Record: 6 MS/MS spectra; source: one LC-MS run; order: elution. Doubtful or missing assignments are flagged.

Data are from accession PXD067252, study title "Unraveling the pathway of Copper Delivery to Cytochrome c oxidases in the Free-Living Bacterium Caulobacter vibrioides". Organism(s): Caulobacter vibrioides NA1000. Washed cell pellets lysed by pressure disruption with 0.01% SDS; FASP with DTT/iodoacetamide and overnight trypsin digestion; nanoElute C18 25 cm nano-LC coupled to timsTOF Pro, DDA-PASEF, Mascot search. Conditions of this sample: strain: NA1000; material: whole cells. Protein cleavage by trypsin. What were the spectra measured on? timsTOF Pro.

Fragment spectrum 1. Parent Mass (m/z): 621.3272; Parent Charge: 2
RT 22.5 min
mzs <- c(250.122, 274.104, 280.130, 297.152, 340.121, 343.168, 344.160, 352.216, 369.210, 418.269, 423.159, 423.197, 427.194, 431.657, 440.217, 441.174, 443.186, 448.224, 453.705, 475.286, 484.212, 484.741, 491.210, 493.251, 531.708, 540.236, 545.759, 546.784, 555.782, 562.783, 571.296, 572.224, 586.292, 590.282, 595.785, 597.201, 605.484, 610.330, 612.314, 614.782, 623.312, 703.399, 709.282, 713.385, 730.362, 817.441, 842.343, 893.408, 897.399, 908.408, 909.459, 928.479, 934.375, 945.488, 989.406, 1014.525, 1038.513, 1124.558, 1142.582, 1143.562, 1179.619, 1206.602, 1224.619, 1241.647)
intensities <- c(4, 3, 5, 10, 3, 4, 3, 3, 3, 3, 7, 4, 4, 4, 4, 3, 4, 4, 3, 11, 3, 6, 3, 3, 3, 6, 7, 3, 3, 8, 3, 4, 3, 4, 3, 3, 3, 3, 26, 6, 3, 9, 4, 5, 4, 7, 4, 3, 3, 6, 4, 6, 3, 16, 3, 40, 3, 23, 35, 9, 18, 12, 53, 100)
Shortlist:
#1 VQS(-h2o)QNLDGTLGK	0.90
Protein: Glucose / sorbosone dehydrogenase (CCNA_01575, A0A0H3C7S1); Position in protein: 210-221
Peaks accounted for: precursor (1241.647); y10 (1014.525); y11 (1142.582); precursor-H2O^2+ (612.314); y11-H2O (1124.558); y9 (945.488); y5 (475.286); b3 (297.152); y7 (703.399); y11-H2O^2+ (562.783); y8 (817.441); b9-NH3 (908.408); y9-NH3 (928.479); b3-NH3 (280.130); y4 (418.269); int. DGT (274.104); b10 (1038.513)

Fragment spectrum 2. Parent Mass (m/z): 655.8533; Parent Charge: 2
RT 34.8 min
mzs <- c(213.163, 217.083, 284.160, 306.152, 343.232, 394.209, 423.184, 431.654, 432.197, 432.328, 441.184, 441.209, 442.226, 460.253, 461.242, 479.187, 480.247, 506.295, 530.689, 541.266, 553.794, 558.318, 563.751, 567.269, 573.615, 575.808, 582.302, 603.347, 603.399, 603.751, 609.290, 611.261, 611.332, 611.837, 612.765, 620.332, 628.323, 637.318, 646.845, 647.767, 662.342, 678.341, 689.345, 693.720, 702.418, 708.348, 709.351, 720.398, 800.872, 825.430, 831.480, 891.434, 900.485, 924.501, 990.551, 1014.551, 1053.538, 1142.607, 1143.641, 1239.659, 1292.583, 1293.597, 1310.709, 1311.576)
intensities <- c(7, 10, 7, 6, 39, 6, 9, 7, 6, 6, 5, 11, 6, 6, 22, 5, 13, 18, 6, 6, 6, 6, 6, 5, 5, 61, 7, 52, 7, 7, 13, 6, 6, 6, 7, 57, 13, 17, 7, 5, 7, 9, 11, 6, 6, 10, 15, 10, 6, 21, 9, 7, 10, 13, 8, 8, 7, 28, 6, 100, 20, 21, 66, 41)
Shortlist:
#1 APELS(-h2o)EVPYPVK	0.35
#2 APELSE(-h2o)VPYPVK	0.30
#3 APE(-h2o)LSEVPYPVK	0.25
Protein: Small ribosomal subunit protein uS4 (rpsD, B8H053); Position in protein: 182-193
Peaks accounted for for the leading candidate: y11 (1239.659); y11^2+ (620.332); y5 (603.347); y3 (343.232); y10 (1142.607); y4 (506.295); int. PELS(-h2o)EV (637.318); b5 (480.247); b6 (609.290); y8 (900.485); b7 (708.348); precursor-H2O^2+ (646.845); y8-NH3^2+ (442.226); y11-H2O^2+ iso1 (611.837); y11-H2O^2+ (611.332); y6 (702.418)

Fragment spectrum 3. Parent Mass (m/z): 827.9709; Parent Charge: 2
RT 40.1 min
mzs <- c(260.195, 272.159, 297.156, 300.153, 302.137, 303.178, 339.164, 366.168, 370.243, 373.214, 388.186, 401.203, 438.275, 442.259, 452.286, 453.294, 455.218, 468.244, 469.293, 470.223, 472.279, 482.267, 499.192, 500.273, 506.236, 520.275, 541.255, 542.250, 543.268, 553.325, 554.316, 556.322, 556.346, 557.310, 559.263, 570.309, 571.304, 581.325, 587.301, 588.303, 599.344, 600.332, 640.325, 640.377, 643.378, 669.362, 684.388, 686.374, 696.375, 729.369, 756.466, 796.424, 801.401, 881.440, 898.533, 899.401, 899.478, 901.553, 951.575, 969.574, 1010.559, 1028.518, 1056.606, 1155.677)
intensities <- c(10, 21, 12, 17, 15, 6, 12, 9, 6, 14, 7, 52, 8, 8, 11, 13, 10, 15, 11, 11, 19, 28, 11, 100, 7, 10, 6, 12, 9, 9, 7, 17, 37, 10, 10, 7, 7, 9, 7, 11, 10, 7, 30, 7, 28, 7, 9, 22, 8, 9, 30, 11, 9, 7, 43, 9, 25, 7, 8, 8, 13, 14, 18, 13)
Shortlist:
#1 VTAEVVSAAALSPAQLK	0.99
Protein: ATP synthase subunit delta (atpH, B8H5I3); Position in protein: 113-129
Peaks accounted for: b5 (500.273); b4 (401.203); y9 (898.533); y5 (556.346); y7 (756.466); b5-H2O (482.267); y6 (643.378); b10 (899.478); b7 (686.374); b3 (272.159); a5 (472.279); y11 (1056.606); int. TAE (302.137); y12 (1155.677); int. PAQ (297.156); y2 (260.195); b6 (599.344); b6-H2O (581.325); y10 (969.574); y3-H2O (370.243)

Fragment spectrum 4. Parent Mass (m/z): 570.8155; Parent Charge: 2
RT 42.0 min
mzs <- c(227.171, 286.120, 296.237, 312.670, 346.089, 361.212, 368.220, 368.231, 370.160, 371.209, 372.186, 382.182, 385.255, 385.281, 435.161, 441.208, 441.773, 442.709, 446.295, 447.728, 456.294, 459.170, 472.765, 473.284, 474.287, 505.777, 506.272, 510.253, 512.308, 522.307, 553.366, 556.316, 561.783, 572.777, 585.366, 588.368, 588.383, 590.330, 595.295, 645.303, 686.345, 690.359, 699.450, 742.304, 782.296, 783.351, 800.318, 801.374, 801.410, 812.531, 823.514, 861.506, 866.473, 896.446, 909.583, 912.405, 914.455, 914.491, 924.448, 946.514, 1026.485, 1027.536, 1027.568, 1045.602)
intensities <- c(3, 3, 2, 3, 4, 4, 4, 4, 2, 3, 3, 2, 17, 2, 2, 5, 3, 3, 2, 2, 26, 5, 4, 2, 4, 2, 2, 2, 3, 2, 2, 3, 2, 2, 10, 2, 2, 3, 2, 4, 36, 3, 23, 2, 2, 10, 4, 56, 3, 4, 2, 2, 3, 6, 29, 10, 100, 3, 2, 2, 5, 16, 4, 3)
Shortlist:
#1 LLLDDDAPLR	0.99
Protein: Two-component receiver protein SpdR (spdR, A0A0H3C6B9); Position in protein: 17-26
Peaks accounted for: y8 (914.455); y7 (801.374); y6 (686.345); y4 (456.294); y3 (385.255); y9 (1027.536); y7-H2O (783.351); y8-H2O (896.446); int. LDDD (459.170); y3-NH3 (368.231); int. DDD (346.089); b2 (227.171)

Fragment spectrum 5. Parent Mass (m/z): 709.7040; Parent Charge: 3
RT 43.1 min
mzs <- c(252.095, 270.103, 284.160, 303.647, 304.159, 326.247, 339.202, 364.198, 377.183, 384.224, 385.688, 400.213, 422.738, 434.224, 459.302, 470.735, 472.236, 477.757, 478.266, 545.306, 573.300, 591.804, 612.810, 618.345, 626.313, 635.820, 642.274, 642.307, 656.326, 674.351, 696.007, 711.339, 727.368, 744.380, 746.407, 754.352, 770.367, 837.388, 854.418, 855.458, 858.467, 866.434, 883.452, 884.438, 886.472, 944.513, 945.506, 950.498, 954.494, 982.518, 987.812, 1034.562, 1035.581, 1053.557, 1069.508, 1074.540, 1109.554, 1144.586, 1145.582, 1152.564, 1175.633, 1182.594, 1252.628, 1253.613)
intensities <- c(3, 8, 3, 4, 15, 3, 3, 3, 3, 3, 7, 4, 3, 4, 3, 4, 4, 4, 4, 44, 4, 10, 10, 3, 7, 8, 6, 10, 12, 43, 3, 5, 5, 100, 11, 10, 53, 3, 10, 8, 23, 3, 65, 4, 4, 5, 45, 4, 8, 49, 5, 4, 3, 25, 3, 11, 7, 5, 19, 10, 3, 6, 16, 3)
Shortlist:
#1 KPETDAQLVAESIAQ(deam)QLER	0.98
Protein: Small ribosomal subunit protein uS3 (rpsC, B8H4E0); Position in protein: 108-126
Peaks accounted for: b8 (883.452); b7 (770.367); b9 (982.518); y8 (945.506); y4 (545.306); y5 (674.351); b10 (1053.557); y7 (858.467); y10 (1145.582); y2 (304.159); y5-H2O (656.326); y9 (1074.540); b11^2+ (591.804); b6 (642.307); a8 (855.458); b12-H2O^2+ (626.313); b7^2+ (385.688); int. PETDAQ (642.274); b11 (1182.594); b14^2+ (727.368); y10^2+ (573.300); y3-NH3 (400.213); b8-NH3 (866.434)

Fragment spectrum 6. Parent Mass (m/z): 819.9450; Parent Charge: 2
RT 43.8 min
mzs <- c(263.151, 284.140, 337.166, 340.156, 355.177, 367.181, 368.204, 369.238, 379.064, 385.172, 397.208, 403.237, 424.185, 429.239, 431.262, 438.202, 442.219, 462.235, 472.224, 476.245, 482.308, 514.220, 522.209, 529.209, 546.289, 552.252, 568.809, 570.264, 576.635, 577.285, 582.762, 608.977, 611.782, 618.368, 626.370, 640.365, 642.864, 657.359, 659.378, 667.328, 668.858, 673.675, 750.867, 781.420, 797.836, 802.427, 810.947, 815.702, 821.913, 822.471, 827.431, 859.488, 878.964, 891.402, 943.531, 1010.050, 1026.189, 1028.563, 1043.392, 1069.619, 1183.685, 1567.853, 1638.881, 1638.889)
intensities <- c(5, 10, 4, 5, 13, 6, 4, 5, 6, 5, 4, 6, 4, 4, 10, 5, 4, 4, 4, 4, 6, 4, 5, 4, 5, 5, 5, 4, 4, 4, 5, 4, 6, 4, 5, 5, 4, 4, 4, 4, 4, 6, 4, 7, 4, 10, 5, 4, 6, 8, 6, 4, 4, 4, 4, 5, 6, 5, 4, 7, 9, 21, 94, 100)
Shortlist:
#1 APWTGGPISLIDGVGAK	0.99
Protein: Multifunctional fatty acid oxidation complex subunit alpha FadJ (CCNA_00074, A0A0H3C4F3); Position in protein: 672-688
Peaks accounted for: precursor (1638.889); y16 (1567.853); b3 (355.177); y5 (431.262); y13 (1183.685); y11 (1069.619); b6-H2O (552.252); y6 (546.289); precursor-H2O^2+ (810.947); b6 (570.264); b7 (667.328); b3-H2O (337.166); y7 (659.378); y9 (859.488); y14^2+ (642.864)